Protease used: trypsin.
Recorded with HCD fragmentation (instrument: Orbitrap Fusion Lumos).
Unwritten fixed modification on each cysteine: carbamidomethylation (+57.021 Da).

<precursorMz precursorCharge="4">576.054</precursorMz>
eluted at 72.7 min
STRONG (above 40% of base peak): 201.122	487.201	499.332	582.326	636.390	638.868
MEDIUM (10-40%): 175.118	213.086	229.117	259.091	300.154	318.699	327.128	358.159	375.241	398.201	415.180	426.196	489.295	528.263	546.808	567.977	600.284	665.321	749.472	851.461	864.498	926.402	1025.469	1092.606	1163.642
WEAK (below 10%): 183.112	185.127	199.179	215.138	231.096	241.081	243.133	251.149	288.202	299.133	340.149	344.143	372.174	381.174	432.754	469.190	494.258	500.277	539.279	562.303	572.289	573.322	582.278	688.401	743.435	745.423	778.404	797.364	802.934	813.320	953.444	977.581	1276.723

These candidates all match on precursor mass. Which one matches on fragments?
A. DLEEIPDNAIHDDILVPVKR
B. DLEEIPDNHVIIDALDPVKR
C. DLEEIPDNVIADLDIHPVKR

C: DLEEIPDNVIADLDIHPVKR.

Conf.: 0.99
Annotation: 175.118 y1; 499.332 y4; 636.390 y5; 318.699 y5++; 749.472 y6; 375.241 y6++; 864.498 y7; 432.754 y7++; 977.581 y8; 489.295 y8++; 1092.606 y9; 546.808 y9++; 1163.642 y10; 582.326 y10++; 1276.723 y11; 638.868 y11++; 688.401 y12++; 745.423 y13++; 802.934 y14++; 851.461 y15++; 567.977 y15+++; 229.117 b2; 358.159 b3; 487.201 b4; 600.284 b5; 926.402 b8; 1025.469 b9; 573.322 y10-H2O++; 340.149 b3-H2O; 469.190 b4-H2O; 582.278 b5-H2O; 201.122 a2; 572.289 a5; 185.127 internal IA; 213.086 internal PD; 215.138 internal LE-CO; 231.096 internal EE-CO; 241.081 internal EE-H2O; 243.133 internal LE; 251.149 internal IH; 259.091 internal EE; 300.154 internal IAD; 327.128 internal PDN; 344.143 internal DLD; 372.174 internal LEE; 415.180 internal ADLD; 426.196 internal PDNV; 539.279 internal PDNVI